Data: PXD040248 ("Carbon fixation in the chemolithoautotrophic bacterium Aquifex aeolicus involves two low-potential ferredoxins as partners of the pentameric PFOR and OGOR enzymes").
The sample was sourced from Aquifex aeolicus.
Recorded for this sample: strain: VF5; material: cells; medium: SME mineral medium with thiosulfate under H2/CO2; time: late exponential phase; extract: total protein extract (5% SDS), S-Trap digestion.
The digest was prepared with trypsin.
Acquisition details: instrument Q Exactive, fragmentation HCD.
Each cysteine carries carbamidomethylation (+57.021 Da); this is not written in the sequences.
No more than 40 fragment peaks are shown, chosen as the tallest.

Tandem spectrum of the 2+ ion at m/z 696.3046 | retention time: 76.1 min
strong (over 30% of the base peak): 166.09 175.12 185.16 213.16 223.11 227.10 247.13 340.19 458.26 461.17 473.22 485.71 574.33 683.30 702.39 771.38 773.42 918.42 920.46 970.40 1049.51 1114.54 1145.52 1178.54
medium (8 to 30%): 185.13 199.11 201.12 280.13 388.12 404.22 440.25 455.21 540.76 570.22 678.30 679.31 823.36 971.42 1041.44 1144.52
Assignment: SSHEELSAEAAGGF
ID confidence: 99%
Modified residues: none
Monoisotopic mass: 1390.6001 Da
Error: -3.9 ppm
Explained intensity: 23%
Backbone bonds with an ion: 7 of 13
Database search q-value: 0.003
From protein: KaiC domain-containing protein (aq_204, O66582)
Organism: Aquifex aeolicus
Order not fixed by the main ion series: S1-E5, S7-E9
What each peak is: {"y1": 166.09, "y2": 223.11, "y3": 280.13, "b5": 570.22, "b6": 683.30, "b9": 970.40, "b9(2+)": 485.71, "b10": 1041.44, "b8-H2O": 823.36}